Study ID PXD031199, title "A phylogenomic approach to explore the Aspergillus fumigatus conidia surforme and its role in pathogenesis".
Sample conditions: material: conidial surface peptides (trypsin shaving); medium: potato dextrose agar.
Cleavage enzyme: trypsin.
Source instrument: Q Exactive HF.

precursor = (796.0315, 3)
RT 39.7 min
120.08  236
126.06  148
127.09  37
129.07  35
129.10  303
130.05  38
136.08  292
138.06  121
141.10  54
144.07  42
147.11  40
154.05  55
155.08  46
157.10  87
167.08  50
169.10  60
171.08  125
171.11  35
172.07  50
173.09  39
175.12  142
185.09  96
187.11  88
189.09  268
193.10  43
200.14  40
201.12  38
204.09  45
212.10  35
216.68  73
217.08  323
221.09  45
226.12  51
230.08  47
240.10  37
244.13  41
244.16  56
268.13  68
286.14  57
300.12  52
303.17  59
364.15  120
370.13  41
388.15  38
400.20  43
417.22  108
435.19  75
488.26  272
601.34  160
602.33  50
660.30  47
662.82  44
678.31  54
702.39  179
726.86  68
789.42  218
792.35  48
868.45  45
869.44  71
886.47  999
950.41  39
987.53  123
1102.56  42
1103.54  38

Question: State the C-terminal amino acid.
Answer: Arginine (R).

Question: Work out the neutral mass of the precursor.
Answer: First m/z − 1.00728, then × 3: 2385.073 Da.

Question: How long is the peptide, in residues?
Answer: It contains 23 residues.

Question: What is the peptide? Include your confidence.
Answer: SEFAKDNTGYGNDTPSTLANGAR
Est. probability: 0.99

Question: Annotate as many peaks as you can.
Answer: 120.08 [imm. F] | 129.07 [internal-GA] | 136.08 [imm. Y] | 157.10 [internal-PS-CO] | 167.08 [internal-PS-H2O] | 172.07 [internal-GN] | 175.12 [y1] | 185.09 [internal-PS] | 189.09 [a2] | 193.10 [internal-GY-CO] | 200.14 [internal-AK] | 217.08 [b2] | 221.09 [internal-GY] | 230.08 [internal-DN] | 244.13 [internal-KD] | 268.13 [internal-TPS-H2O] | 286.14 [internal-TPS] | 303.17 [y3] | 364.15 [b3] | 388.15 [internal-DNTG] | 400.20 [y4-NH3] | 417.22 [y4] | 435.19 [b4] | 488.26 [y5] | 601.34 [y6] | 660.30 [b6-H2O] | 678.31 [b6] | 702.39 [y7] | 789.42 [y8] | 792.35 [b7] | 868.45 [y9-H2O] | 869.44 [y9-NH3] | 886.47 [y9] | 950.41 [b9] | 987.53 [y10] | 1102.56 [y11]

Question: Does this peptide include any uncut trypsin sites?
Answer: Yes; the enzyme missed 1, after K5.

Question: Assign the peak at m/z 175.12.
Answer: m/z 175.12 is labelled y1, which refers to the last residue (R), charge 1+.